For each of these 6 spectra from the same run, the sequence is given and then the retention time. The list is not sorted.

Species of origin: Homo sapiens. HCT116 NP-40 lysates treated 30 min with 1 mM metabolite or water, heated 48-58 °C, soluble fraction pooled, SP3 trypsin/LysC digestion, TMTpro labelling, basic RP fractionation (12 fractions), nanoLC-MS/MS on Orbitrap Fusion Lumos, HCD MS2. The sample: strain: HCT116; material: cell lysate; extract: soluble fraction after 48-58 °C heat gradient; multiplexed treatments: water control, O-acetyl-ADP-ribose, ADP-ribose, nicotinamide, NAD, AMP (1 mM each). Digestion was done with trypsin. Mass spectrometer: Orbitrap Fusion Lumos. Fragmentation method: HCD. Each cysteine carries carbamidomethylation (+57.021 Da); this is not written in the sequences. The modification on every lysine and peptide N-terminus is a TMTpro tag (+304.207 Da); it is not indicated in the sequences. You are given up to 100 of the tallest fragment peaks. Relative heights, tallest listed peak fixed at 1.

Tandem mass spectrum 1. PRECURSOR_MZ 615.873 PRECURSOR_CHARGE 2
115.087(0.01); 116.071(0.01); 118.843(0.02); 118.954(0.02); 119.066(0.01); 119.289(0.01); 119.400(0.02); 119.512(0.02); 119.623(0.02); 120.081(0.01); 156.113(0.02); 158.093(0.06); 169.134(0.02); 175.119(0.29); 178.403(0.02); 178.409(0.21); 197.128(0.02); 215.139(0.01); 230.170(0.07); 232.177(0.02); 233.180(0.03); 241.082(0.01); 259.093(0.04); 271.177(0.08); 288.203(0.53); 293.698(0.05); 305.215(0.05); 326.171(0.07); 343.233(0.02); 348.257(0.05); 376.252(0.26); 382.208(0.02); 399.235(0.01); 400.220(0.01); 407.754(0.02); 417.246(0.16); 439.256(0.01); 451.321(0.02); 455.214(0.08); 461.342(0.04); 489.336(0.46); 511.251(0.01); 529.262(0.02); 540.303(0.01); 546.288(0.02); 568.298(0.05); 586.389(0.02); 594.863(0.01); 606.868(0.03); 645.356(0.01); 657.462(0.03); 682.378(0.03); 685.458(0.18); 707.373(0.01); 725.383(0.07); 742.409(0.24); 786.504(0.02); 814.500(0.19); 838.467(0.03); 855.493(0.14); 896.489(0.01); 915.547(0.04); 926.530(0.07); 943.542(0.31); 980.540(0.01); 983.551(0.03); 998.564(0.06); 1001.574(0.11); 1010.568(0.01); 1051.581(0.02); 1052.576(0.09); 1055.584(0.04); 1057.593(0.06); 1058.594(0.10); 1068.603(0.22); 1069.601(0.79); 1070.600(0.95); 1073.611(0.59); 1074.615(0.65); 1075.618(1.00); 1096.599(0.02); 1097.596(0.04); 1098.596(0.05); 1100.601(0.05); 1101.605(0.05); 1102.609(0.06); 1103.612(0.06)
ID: ALPVEELR
Confidence: 99%
Matched peaks:
175.12: y1
288.20: y2
417.25: y3
546.29: y4
645.36: y5
742.41: y6
855.49: y7
376.25: b1
489.34: b2
586.39: b3
685.46: b4
814.50: b5
943.54: b6
158.09: y1-NH3
271.18: y2-NH3
399.24: y3-H2O
400.22: y3-NH3
529.26: y4-NH3
725.38: y6-NH3
838.47: y7-NH3
348.26: a1
461.34: a2
657.46: a4
786.50: a5
915.55: a6
606.87: precursor-H2O 2+
326.17: int(PVE)
439.26: int(LPVE)
455.21: int(PVEE)
568.30: int(PVEEL)
305.22: cleaved tag
Retention time: 36.8 min

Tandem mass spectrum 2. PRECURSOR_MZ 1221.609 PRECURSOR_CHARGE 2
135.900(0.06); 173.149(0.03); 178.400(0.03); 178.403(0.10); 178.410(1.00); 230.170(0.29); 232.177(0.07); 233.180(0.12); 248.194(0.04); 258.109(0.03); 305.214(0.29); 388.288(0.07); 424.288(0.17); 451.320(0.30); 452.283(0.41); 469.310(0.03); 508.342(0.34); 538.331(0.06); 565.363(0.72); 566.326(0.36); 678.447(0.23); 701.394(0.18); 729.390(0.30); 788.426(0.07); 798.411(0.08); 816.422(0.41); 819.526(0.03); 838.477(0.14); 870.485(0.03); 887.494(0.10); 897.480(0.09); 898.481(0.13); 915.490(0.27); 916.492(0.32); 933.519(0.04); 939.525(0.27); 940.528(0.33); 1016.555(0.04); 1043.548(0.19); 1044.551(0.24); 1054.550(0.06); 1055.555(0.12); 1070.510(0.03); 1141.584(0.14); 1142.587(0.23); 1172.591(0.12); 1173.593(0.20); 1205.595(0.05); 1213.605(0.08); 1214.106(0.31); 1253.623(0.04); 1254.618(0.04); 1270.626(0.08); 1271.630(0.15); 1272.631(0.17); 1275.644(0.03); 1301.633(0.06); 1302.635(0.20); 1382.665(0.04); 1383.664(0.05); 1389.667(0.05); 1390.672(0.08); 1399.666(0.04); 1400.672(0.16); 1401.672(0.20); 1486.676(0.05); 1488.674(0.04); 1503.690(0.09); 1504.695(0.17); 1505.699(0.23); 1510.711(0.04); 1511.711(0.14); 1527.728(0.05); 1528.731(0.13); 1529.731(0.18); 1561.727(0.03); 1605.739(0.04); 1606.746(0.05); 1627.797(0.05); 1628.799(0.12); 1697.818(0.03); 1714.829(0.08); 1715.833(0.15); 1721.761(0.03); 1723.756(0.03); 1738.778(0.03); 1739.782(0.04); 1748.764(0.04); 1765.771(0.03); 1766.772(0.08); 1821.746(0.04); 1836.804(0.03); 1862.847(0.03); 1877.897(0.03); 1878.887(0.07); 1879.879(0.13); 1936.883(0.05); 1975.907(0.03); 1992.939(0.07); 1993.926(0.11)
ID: FNYSVQEESDTCLGGK
Confidence: 99%
Matched peaks:
451.32: y1
508.34: y2
565.36: y3
678.45: y4
838.48: y5
939.53: y6
1054.55: y7
1141.58: y8
1270.63: y9
1399.67: y10
1527.73: y11
452.28: b1
566.33: b2
729.39: b3
816.42: b4
915.49: b5
1043.55: b6
1172.59: b7
1301.63: b8
1503.69: b10
1510.71: y11-NH3
798.41: b4-H2O
897.48: b5-H2O
1486.68: b10-NH3
424.29: a1
538.33: a2
701.39: a3
788.43: a4
887.49: a5
258.11: int(QE)
305.21: cleaved tag
916.49: b5 isotope
940.53: y6 isotope
1044.55: b6 isotope
Retention time: 39.4 min

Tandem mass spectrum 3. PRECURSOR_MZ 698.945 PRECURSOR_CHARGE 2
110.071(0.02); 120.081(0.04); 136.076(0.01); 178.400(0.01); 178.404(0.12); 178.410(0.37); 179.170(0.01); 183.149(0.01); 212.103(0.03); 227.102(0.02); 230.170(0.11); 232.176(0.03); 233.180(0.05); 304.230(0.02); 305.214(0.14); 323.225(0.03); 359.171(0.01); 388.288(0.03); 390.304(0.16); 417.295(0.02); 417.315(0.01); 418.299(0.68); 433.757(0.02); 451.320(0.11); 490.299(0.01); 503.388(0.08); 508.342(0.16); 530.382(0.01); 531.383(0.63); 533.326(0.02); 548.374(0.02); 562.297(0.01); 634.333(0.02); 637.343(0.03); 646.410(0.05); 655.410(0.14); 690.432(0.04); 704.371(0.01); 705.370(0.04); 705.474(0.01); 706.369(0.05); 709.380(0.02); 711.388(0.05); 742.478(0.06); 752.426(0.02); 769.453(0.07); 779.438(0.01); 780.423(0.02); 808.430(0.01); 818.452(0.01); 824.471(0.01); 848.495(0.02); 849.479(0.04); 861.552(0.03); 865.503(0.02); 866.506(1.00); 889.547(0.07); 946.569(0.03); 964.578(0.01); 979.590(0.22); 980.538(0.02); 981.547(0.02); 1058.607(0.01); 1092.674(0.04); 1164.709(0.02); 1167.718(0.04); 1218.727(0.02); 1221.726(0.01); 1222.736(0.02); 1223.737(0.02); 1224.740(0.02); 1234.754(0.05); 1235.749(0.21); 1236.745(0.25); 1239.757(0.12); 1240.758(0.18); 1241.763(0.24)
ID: LLPNFGK
Confidence: 99%
Matched peaks:
451.32: y1
508.34: y2
655.41: y3
769.45: y4
866.51: y5
433.76: y5 2+
979.59: y6
490.30: y6 2+
418.30: b1
531.38: b2
742.48: b4
889.55: b5
946.57: b6
752.43: y4-NH3
849.48: y5-NH3
390.30: a1
503.39: a2
861.55: a5
690.43: precursor-NH3 2+
212.10: int(PN)
359.17: int(PNF)
120.08: Imm-F
305.21: cleaved tag
Retention time: 64.6 min

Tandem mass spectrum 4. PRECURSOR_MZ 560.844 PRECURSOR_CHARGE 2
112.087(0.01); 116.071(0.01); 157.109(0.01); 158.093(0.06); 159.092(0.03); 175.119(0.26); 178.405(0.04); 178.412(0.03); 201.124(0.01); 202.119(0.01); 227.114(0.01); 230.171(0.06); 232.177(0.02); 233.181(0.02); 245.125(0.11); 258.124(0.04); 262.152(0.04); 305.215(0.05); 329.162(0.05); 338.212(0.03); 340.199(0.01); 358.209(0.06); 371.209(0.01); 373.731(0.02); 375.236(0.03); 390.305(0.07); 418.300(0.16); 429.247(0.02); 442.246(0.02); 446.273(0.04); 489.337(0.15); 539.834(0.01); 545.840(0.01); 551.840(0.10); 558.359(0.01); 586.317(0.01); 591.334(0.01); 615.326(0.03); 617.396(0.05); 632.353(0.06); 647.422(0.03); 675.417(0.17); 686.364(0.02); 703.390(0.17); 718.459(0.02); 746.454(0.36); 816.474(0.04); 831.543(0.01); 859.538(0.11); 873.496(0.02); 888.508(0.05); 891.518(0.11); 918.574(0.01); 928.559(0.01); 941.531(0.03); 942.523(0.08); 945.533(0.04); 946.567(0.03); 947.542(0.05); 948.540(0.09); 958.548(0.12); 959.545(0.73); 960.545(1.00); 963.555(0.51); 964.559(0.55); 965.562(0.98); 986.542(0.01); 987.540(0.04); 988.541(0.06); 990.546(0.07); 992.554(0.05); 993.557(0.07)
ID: IAWALSR
Confidence: 99%
Matched peaks:
175.12: y1
262.15: y2
375.24: y3
446.27: y4
632.35: y5
703.39: y6
418.30: b1
489.34: b2
675.42: b3
746.45: b4
859.54: b5
946.57: b6
157.11: y1-H2O
158.09: y1-NH3
245.13: y2-NH3
358.21: y3-NH3
429.25: y4-NH3
615.33: y5-NH3
686.36: y6-NH3
928.56: b6-H2O
390.31: a1
647.42: a3
718.46: a4
831.54: a5
918.57: a6
551.84: precursor-H2O 2+
329.16: int(AWA)
371.21: int(WAL)
442.25: int(AWAL)
112.09: Imm-R-NH3
159.09: Imm-W
305.22: cleaved tag
Retention time: 44.1 min

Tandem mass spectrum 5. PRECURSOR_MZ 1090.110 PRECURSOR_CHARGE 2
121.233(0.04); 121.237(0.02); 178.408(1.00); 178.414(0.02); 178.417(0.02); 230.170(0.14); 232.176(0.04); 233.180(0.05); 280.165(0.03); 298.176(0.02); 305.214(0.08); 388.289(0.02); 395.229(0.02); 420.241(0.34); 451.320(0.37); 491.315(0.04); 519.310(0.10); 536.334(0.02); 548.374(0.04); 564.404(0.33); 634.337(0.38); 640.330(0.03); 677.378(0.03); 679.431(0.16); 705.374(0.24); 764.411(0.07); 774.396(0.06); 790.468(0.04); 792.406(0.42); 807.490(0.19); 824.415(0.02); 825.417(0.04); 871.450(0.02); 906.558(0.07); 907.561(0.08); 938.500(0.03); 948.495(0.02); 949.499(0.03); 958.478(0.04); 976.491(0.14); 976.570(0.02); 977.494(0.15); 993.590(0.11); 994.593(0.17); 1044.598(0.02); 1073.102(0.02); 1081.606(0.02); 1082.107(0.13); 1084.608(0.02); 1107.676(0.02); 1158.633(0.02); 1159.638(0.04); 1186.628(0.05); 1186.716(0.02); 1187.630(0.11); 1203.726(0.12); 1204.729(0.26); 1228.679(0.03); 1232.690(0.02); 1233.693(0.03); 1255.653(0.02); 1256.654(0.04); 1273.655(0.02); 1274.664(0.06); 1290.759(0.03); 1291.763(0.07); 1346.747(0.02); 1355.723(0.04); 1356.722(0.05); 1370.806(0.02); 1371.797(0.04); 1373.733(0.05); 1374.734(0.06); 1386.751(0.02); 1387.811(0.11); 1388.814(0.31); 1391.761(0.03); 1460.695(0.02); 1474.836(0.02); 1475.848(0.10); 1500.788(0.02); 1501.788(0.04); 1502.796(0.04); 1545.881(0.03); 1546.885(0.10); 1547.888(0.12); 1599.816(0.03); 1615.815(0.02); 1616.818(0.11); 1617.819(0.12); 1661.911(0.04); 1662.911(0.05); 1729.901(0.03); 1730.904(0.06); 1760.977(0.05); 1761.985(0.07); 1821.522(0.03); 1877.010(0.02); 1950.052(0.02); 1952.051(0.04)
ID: DVDASPSPLSVQDLK
Confidence: 99%
Matched peaks:
451.32: y1
564.40: y2
679.43: y3
807.49: y4
906.56: y5
993.59: y6
1203.73: y8
1290.76: y9
1387.81: y10
1474.84: y11
1545.88: y12
420.24: b1
519.31: b2
634.34: b3
705.37: b4
792.41: b5
976.49: b7
1186.63: b9
1273.66: b10
1500.79: b12
1615.82: b13
790.47: y4-NH3
976.57: y6-NH3
774.40: b5-H2O
871.45: b6-H2O
958.48: b7-H2O
1255.65: b10-H2O
491.32: a2
677.38: a4
764.41: a5
948.50: a7
1158.63: a9
280.17: int(SPL-H2O)
298.18: int(SPL)
395.23: int(PSPL)
640.33: int(PLSVQD)
305.21: cleaved tag
907.56: y5 isotope
977.49: b7 isotope
Retention time: 55.2 min

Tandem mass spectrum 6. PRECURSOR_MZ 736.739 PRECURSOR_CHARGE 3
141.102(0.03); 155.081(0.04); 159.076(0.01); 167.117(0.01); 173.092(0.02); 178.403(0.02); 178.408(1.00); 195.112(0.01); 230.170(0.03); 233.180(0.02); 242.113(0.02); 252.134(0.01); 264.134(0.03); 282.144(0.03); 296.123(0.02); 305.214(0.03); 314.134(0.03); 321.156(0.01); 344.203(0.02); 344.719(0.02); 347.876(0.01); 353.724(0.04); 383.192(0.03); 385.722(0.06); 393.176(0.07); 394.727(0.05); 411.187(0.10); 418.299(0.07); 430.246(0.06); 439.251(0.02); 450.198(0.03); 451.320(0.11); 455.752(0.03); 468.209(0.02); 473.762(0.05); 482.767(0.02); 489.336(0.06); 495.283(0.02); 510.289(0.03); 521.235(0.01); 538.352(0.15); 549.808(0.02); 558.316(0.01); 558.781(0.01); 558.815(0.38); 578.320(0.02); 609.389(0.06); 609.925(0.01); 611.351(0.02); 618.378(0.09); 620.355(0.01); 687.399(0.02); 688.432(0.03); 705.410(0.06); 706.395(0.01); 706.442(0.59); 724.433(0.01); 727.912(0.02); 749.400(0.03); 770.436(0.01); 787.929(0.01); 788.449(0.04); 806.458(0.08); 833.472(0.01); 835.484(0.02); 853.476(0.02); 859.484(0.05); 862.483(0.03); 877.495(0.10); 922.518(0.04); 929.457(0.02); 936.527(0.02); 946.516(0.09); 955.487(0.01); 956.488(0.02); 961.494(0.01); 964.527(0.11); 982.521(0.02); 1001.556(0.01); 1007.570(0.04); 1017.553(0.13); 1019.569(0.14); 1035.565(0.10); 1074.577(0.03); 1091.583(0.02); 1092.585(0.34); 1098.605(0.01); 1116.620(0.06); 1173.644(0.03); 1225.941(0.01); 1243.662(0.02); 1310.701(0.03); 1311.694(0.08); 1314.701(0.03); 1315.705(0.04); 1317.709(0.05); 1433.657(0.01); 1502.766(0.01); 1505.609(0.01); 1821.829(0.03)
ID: LAESTASAGPPSEPASK
Confidence: 99%
Matched peaks:
451.32: y1
538.35: y2
609.39: y3
706.44: y4
353.72: y4 2+
835.48: y5
922.52: y6
1019.57: y7
510.29: y7 2+
1116.62: y8
558.82: y8 2+
1173.64: y9
418.30: b1
489.34: b2
618.38: b3
705.41: b4
806.46: b5
877.50: b6
964.53: b7
1035.57: b8
1092.59: b9
1502.77: b13
688.43: y4-H2O
344.72: y4-H2O 2+
1001.56: y7-H2O
1098.61: y8-H2O
549.81: y8-H2O 2+
578.32: y9-H2O 2+
687.40: b4-H2O
788.45: b5-H2O
859.48: b6-H2O
946.52: b7-H2O
1017.55: b8-H2O
1074.58: b9-H2O
936.53: a7
1007.57: a8
155.08: int(GP)
159.08: int(AS)
167.12: int(PP-CO)
173.09: int(TA)
195.11: int(PP)
252.13: int(GPP)
264.13: int(PPS-H2O)
282.14: int(PPS)
296.12: int(PSE-H2O)
314.13: int(PSE)
411.19: int(PPSE)
305.21: cleaved tag
Retention time: 21.6 min